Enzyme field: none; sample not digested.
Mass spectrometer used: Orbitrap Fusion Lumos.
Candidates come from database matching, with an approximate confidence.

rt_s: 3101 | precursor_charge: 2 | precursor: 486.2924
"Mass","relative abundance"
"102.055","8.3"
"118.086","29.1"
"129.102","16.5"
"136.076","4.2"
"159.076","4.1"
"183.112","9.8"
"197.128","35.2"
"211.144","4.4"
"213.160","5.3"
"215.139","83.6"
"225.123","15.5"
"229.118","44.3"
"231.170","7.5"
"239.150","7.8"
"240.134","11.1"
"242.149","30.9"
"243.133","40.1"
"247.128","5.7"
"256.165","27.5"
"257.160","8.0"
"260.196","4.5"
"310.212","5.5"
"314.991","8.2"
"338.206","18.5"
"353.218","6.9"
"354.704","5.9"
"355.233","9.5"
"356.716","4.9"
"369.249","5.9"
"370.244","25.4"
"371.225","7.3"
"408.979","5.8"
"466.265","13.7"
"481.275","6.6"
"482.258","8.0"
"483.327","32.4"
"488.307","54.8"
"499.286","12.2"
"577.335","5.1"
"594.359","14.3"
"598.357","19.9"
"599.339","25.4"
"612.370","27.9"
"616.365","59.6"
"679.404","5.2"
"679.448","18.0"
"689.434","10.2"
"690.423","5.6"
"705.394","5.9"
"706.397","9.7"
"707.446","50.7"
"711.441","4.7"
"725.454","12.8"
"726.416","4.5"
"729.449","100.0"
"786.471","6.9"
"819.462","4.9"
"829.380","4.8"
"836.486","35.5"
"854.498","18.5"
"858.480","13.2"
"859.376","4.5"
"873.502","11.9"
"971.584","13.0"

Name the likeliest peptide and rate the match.
ELLQKIEV [99%]

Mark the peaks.
* 102.055 = a1+
* 118.086 = y1+
* 215.139 = a2+
* 225.123 = b2-H2O+
* 229.118 = y2-H2O+
* 242.149 = LQ internal
* 243.133 = b2+
* 247.128 = y2+
* 257.160 = QK internal
* 338.206 = b3-H2O+
* 353.218 = KIE-H2O internal
* 355.233 = LLQ internal
* 356.716 = y6-NH3++
* 370.244 = LQK internal
* 371.225 = KIE internal
* 466.265 = b4-H2O+
* 483.327 = LLQK internal
* 488.307 = y4+
* 499.286 = QKIE internal
* 594.359 = b5-H2O+
* 598.357 = y5-H2O+
* 599.339 = y5-NH3+
* 612.370 = b5+
* 616.365 = y5+
* 707.446 = b6-H2O+
* 711.441 = y6-H2O+
* 725.454 = b6+
* 729.449 = y6+
* 836.486 = b7-H2O+
* 854.498 = b7+

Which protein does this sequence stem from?
Heat shock protein 105 kDa (HSPH1, Q92598), residues 312 to 319.